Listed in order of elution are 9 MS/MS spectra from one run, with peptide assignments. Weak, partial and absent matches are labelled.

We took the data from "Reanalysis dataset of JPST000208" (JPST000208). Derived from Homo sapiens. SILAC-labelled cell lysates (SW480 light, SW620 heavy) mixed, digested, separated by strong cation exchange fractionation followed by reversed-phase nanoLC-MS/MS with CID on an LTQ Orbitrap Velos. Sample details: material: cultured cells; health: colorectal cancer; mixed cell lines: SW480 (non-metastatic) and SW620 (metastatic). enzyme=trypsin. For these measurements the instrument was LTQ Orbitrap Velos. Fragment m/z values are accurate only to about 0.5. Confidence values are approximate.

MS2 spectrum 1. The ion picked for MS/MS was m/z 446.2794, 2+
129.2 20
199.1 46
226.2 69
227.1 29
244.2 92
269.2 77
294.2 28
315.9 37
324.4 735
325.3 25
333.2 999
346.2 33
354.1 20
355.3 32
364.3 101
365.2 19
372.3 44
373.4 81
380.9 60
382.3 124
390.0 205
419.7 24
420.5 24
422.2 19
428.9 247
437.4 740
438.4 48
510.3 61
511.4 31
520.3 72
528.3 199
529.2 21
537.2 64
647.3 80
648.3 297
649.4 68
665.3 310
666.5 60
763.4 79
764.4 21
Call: LLHRQPK, probability 95%
From protein: Eukaryotic translation initiation factor 2 subunit 2 (EIF2S2, P20042) | Residues whose order the peaks leave open: none
Interpreted peaks:
ion	m/z
a2	199.1
y2-H2O	226.2
y2	244.2
y5²⁺	333.2
b3-H2O	346.2
y3-H2O	354.1
y3-NH3	355.3
b3	364.3
b3 isotope	365.2
y3	372.3
b6²⁺	373.4
y6²⁺	390.0
parent-H2O²⁺	437.4
y4-H2O	510.3
b4	520.3
y4	528.3
y4 isotope	529.2
y5-H2O	647.3
b5	648.3
b5 isotope	649.4
y5	665.3

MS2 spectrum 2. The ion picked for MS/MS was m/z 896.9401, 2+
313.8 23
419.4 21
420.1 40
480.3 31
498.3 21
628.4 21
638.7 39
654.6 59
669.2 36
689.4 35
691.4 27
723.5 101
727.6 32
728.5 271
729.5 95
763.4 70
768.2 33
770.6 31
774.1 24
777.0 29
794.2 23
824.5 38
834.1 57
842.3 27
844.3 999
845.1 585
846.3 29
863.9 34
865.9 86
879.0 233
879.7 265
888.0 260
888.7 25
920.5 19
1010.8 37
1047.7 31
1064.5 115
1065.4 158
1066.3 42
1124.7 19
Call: unknown

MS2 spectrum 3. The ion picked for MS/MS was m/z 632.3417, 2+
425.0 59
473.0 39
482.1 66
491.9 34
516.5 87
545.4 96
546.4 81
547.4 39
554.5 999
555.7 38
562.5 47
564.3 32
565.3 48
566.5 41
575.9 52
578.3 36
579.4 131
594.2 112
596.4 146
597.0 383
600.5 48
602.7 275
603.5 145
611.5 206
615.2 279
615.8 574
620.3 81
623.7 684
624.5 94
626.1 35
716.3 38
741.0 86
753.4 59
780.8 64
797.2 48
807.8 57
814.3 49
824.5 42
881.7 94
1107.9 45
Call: unknown

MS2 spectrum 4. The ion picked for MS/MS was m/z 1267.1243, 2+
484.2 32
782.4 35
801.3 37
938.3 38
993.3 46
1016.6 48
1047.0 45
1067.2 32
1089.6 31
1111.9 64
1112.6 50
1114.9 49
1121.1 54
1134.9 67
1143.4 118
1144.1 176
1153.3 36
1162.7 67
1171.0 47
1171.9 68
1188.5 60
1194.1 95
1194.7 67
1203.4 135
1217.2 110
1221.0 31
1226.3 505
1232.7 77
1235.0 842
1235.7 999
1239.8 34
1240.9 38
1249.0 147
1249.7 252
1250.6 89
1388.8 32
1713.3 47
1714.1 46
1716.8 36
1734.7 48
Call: unknown

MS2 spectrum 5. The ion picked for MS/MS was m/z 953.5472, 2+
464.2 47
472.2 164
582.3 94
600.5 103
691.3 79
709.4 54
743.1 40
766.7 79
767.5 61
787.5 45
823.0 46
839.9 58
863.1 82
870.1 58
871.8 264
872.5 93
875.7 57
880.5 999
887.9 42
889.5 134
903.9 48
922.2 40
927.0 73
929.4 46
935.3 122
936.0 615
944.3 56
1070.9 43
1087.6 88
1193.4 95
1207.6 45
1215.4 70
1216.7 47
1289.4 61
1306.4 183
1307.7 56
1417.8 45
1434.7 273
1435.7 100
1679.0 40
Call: NISFNDKKFVIKPIDK, probability 99%
Residues whose order the peaks leave open: N1-I2, S3-D6, K8-V10, P13-I14
Interpreted peaks:
ion	m/z
y4	472.2
y5-H2O	582.3
y5	600.5
b6	691.3
y13-H2O²⁺	787.5
b14²⁺	823.0
y14²⁺	839.9
b15²⁺	880.5
b8-H2O	929.4
y9	1087.6
b10	1193.4
b11-NH3	1289.4
b11	1306.4
b12-NH3	1417.8
b12	1434.7
b12 isotope	1435.7
y14	1679.0

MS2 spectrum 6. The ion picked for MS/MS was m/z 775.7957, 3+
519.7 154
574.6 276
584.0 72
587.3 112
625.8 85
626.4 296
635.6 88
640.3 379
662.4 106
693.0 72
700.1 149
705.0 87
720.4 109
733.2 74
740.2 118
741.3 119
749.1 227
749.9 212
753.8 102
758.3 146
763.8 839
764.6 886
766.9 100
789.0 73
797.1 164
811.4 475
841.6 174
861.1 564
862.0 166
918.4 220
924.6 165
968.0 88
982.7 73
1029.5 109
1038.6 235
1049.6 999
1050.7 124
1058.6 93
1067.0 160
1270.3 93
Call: QVYVDKLAELKNLGQPIKIR, probability 99%
From protein: Heat shock 70 kDa protein 4 (HSPA4, P34932) | Residues whose order the peaks leave open: Q1-V2, G14-Q15, P16-R20
Interpreted peaks:
ion	m/z
y9²⁺	519.7
y15³⁺	574.6
y10²⁺	584.0
b5-H2O	587.3
y5	626.4
y11²⁺	640.3
y18³⁺	700.1
y12²⁺	705.0
y13²⁺	740.2
b13-H2O²⁺	749.1
b13²⁺	758.3
y14²⁺	797.1
y7	811.4
b15-H2O²⁺	841.6
y15²⁺	861.1
y16²⁺	918.4
y8	924.6
y17²⁺	968.0
b9-NH3	1029.5
y9	1038.6
y18²⁺	1049.6

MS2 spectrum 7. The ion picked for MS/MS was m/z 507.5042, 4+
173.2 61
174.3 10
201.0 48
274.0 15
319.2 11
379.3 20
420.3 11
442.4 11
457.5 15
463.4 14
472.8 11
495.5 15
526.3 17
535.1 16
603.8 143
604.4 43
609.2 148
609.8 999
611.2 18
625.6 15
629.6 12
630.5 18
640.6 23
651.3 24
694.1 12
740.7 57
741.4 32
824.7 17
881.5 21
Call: no reliable match

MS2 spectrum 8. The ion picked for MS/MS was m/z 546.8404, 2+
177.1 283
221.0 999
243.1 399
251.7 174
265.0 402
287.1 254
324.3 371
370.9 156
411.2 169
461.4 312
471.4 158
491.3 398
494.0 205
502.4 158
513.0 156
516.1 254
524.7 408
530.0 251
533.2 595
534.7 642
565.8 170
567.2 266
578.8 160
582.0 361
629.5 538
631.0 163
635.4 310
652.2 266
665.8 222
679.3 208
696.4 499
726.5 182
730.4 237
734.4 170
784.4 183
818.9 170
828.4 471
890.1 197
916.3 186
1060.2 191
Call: unknown

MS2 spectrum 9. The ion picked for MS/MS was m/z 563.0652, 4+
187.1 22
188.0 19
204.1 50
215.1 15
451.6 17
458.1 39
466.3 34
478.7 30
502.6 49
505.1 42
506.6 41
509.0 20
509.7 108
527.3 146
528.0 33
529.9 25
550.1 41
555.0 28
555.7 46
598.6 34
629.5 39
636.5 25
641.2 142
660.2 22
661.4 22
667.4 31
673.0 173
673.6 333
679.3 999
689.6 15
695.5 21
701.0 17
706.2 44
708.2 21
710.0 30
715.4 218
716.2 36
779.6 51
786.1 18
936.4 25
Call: unassigned